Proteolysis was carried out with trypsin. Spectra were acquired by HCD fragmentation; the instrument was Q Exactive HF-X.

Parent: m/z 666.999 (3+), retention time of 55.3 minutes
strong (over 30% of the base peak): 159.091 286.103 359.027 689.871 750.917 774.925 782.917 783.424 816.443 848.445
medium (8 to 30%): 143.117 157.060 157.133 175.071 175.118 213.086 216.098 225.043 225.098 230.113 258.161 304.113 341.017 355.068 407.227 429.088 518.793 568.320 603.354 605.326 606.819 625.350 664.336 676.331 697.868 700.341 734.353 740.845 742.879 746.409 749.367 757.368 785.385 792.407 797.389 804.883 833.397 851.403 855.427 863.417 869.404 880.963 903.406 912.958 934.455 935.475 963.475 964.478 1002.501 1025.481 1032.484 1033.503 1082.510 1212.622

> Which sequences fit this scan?
SSEM(ox)GIENVILGMPHRGR
Confidence: confident

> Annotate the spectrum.
157.060 -> b2-H2O, 175.071 -> b2, 175.118 -> y1, 286.103 -> b3-H2O, 304.113 -> b3, 518.793 -> y9 2+, 605.326 -> y5-NH3, 625.350 -> y11 2+, 689.871 -> y12 2+, 746.409 -> y13 2+, 774.925 -> y14 2+, 816.443 -> y15-CH4SO 2+, 848.445 -> y15 2+